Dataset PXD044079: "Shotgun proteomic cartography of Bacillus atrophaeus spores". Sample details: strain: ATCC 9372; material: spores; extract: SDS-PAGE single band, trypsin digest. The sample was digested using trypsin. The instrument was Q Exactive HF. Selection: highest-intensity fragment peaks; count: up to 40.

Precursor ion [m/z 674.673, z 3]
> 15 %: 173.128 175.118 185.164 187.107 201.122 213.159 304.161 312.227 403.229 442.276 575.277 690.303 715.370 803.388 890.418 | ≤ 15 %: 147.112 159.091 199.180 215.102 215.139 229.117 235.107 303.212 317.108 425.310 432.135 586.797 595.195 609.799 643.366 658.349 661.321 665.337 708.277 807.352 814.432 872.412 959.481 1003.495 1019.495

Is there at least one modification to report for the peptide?
No, none to report.

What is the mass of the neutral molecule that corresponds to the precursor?
2020.997 Da, where the mass equals 3 times (m/z − 1.00728).

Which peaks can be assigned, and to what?
- y1, 175.12
- y3, 403.23
- y5, 575.28
- y6, 690.30
- y7, 803.39
- y8, 890.42
- y9, 1003.50
- b2, 213.16
- b3, 312.23
- b4, 425.31
- b9, 1019.50
- y8-H2O, 872.41
- a2, 185.16
- internal IS-CO, 173.13
- internal IS, 201.12
- internal DI, 229.12
- internal DSN, 317.11
- internal DSND, 432.14

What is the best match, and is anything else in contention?
LVVLYDSNDISLDGDLDR
Match confidence: confident

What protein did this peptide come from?
Transketolase (BATR1942_06975, A0ABM5LWU4), residues 179 to 196.

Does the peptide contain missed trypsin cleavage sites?
The peptide contains none.